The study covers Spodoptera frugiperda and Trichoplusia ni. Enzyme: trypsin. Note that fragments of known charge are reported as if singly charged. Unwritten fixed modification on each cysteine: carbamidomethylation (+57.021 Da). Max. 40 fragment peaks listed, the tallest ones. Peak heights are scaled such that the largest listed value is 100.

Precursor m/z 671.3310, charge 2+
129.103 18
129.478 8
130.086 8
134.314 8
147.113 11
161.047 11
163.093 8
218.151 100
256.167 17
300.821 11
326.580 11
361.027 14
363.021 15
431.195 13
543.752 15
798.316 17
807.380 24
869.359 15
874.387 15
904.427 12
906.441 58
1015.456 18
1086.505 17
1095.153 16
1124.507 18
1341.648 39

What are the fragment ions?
[(147.113, "y1 +K"), (218.151, "y2 +A"), (1015.456, "y9"), (1086.505, "y10 +A"), (543.752, "y10^2"), (256.167, "b3 +AAI"), (807.380, "b9"), (906.441, "b10 +V"), (1124.507, "b11 +W(+31.99)"), (129.103, "y1-H2O"), (130.086, "y1-NH3")]

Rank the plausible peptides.
AAIAGHDGNVW(+31.99)AK - probable

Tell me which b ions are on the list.
b3, b9, b10 and b11.

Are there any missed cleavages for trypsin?
Zero missed sites.

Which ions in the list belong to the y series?
y1, y2, y9 and y10.

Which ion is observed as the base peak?
For m/z 218.151, the assignment is y2: the last 2 residues (AK), charge 1+.